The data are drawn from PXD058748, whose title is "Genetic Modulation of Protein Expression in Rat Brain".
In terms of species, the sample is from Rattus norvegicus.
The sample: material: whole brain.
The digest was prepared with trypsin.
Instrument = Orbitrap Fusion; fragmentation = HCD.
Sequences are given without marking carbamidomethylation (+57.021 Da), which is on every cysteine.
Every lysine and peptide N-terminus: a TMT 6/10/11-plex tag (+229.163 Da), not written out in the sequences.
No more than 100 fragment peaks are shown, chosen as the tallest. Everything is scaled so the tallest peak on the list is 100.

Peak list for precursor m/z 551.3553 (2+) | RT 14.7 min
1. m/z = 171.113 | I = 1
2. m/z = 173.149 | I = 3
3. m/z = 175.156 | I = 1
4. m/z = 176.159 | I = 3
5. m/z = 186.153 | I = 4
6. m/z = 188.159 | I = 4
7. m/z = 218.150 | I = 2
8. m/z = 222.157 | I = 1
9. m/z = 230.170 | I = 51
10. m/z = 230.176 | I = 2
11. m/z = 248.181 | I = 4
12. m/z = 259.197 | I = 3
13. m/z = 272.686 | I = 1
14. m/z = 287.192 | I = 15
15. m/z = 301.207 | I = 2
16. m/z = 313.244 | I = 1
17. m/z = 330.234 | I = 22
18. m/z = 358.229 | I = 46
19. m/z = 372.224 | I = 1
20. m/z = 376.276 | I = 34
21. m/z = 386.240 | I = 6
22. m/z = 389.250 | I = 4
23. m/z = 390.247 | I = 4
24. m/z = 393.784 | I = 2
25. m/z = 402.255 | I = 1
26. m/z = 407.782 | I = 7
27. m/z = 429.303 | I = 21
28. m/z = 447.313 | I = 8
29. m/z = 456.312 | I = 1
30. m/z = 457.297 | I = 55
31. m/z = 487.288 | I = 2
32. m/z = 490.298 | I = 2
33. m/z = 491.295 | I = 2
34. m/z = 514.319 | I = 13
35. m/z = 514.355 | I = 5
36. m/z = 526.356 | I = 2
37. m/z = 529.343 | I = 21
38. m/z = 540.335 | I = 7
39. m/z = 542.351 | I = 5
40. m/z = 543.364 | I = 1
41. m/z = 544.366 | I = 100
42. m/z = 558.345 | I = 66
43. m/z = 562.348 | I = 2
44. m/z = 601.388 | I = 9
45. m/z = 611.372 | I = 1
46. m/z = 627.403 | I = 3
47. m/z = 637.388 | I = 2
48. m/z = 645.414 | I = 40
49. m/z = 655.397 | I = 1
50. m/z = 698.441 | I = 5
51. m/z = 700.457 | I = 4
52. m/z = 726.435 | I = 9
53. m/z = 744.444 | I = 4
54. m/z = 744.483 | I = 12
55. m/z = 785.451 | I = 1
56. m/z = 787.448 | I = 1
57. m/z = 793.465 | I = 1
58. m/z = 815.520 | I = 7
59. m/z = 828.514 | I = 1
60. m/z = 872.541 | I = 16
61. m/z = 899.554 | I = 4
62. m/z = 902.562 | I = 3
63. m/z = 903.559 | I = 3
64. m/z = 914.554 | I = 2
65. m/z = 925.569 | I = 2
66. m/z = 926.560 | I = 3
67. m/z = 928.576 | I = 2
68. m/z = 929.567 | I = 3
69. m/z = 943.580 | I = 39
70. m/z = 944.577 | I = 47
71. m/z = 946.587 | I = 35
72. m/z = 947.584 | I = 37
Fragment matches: y1 +K 376.28 | y2 +A 447.31 | y3 +P 544.37 | y4 +T 645.41 | y5 +V 744.48 | y6 +A 815.52 | b1 +G 287.19 | b2 +A 358.23 | b3 +V 457.30 | b4 +T 558.35 | b5 +P 655.40 | b6 +A 726.44 | y3-H2O 526.36 | y4-H2O 627.40 | b4-H2O 540.34 | b5-H2O 637.39 | a1 259.20 | a2 330.23 | a3 429.30 | a6 698.44 | parent-H2O++ 542.35 | internal AV 171.11 | whole tag 230.17
Sequence: GAVTPAK (confidence 0.99)
Modifications: only the fixed ones
Molecular formula: C44[13C]8H90N10[15N]2O13
Calculated mass: 1100.6959 Da
Precursor error: +0.1 ppm
Explained intensity: 62%
From protein: Nucleolin (Ncl, P13383)
Position in protein: 126-132
Species: Rattus norvegicus